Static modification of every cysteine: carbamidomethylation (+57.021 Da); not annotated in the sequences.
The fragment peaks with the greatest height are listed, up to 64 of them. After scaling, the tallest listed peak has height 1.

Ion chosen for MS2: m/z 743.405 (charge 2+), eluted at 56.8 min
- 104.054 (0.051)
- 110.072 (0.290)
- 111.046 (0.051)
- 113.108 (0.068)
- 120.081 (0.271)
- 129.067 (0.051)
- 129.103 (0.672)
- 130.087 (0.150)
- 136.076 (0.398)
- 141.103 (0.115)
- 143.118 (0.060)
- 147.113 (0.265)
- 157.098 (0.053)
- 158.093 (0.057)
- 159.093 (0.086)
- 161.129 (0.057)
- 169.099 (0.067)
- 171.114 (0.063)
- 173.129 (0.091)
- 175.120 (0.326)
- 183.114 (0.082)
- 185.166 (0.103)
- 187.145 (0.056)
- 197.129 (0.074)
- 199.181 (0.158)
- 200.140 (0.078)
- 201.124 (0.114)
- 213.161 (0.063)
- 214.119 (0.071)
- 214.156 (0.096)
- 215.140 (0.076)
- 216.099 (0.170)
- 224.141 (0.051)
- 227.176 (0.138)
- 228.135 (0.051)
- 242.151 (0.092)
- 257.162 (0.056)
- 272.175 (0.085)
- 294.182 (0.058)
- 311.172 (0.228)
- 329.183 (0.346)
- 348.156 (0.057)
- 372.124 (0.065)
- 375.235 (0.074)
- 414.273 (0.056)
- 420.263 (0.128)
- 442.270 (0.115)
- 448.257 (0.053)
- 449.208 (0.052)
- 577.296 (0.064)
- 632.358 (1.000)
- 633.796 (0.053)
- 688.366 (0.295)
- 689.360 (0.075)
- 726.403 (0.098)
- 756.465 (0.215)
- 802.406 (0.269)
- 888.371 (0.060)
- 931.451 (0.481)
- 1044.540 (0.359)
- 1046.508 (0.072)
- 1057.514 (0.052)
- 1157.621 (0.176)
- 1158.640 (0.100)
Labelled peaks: 175.120 is y1 +R, 375.235 is y3 +IS, 688.366 is y6 +PSE, 802.406 is y7 +N, 931.451 is y8 +E, 1044.540 is y9 +I, 1157.621 is y10 +L, 201.124 is b2 +IS, 329.183 is b3 +Q, 442.270 is b4 +L, 158.093 is y1-NH3, 183.114 is b2-H2O, 311.172 is b3-H2O, 173.129 is a2, 414.273 is a4
Candidates, best first:
1) ISQLIENPSEISR: near certain
Modified residues: none
Elemental formula: C63H108N18O23
Intensity explained: 32%
Cleavages seen: 8 of 12
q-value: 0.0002
Order not fixed by the main ion series: I1-S2, P8-E10, I11-S12

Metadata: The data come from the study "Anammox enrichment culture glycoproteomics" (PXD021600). The study covers Candidatus Kuenenia stuttgartensis and Candidatus Brocadia sapporoensis. Recorded for this sample: material: enrichment culture biomass. The digestion used trypsin. For these measurements the instrument was Q Exactive and fragmentation was done by HCD.